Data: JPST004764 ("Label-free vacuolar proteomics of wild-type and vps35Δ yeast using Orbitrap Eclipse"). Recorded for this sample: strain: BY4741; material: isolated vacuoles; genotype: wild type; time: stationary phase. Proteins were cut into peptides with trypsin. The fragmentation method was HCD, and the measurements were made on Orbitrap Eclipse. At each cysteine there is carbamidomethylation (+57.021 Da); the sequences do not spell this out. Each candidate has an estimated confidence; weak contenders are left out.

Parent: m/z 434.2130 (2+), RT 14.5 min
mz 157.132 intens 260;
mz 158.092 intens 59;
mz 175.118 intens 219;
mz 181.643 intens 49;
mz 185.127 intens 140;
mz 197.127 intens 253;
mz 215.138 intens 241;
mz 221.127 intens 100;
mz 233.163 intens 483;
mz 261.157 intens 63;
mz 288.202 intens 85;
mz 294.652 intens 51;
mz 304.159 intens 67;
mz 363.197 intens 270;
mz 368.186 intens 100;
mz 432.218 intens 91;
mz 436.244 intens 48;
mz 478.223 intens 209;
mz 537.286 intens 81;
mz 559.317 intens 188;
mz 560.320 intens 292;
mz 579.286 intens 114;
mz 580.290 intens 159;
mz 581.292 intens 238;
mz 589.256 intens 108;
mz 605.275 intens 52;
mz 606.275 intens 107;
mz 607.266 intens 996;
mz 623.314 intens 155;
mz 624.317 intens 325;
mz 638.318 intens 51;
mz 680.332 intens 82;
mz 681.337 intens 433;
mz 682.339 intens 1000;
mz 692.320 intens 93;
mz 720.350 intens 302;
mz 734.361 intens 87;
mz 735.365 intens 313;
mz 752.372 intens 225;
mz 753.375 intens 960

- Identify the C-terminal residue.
  R (arginine).

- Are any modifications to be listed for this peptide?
  The answer is no.

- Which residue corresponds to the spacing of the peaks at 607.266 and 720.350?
  A gap of 113.084 fits leucine or isoleucine (L/I), residue mass 113.084.

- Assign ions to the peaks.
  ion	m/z
y(1)+ +R	175.118
y(3)+ +TS	363.197
y(4)+ +D	478.223
y(5)+ +E	607.266
y(6)+ +L	720.350
b(2)+ +FL	261.157
b(5)+ +EDT	606.275
y(1)-NH3+	158.092
y(5)-H2O+	589.256
a(2)+	233.163

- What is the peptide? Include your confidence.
    FLEDTSR [very strong, 99%]

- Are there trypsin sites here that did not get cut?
  No, none.

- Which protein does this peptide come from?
  Small ribosomal subunit protein eS28A (RPS28A, Q3E7X9), residues 32 to 38 (other genes whose proteins hold it: 1).

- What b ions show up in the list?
  b2 and b5.